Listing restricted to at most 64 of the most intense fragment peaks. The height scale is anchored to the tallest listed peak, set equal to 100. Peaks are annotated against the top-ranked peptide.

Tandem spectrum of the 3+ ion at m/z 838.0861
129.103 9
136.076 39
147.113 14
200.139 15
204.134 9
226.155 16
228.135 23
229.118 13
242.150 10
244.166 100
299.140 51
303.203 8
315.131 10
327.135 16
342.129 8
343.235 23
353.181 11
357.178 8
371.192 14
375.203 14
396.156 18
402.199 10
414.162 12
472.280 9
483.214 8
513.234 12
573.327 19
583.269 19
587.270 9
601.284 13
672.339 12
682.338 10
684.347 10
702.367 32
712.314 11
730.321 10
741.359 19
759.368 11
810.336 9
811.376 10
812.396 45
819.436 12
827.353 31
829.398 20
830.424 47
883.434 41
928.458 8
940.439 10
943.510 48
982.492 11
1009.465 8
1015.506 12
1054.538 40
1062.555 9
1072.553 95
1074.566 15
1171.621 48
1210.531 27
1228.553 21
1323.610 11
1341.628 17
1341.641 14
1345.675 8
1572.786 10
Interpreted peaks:
* 129.103 = y1-H2O
* 136.076 = Imm-Y
* 147.113 = y1
* 200.139 = NL-CO internal
* 226.155 = y2-H2O
* 228.135 = NL internal
* 229.118 = VE internal
* 242.150 = LQ internal
* 244.166 = y2
* 299.140 = a2
* 315.131 = ANE internal
* 327.135 = b2
* 343.235 = y3
* 353.181 = ELQ-H2O internal
* 357.178 = NEI internal
* 371.192 = ELQ internal
* 396.156 = b3-H2O
* 402.199 = ISSN internal
* 414.162 = b3
* 472.280 = y4
* 513.234 = b4
* 573.327 = y5
* 684.347 = y6-H2O
* 702.367 = y6
* 810.336 = b7-NH3
* 827.353 = b7
* 830.424 = y7
* 940.439 = b8
* 943.510 = y8
* 1009.465 = b9-H2O
* 1054.538 = y9-H2O
* 1072.553 = y9
* 1171.621 = y10
* 1210.531 = b11-H2O
* 1228.553 = b11
* 1323.610 = b12-H2O
* 1341.628 = b12
Proposed sequence: YYSVANEISSNLVELQETEVPK
Reliability: firm, 99%
Modifications: none
Chemical formula: C111H174N26O40
Precursor mass error: -0.6 ppm
Bond coverage: 16 of 21
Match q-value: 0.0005
Source protein: 2-aminoethanethiol dioxygenase (LOC113495500, A0A7E5VP18)
Position in protein: 253-274
Order not fixed by the main ion series: A5-E7, S9-N11

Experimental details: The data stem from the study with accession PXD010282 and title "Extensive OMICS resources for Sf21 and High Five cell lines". The study covers Spodoptera frugiperda and Trichoplusia ni. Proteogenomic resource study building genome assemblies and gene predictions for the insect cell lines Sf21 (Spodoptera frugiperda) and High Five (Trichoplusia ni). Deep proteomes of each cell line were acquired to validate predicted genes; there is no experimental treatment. Experimental condition: strain: High Five; material: cells; extract: tryptic peptides, high pH reversed-phase prefractionated; method: MaxQuant Andromeda peak list, HCD FTMS. For digestion, trypsin was used. Fragment m/z values are singly charged equivalents where a charge could be assigned, and as recorded otherwise.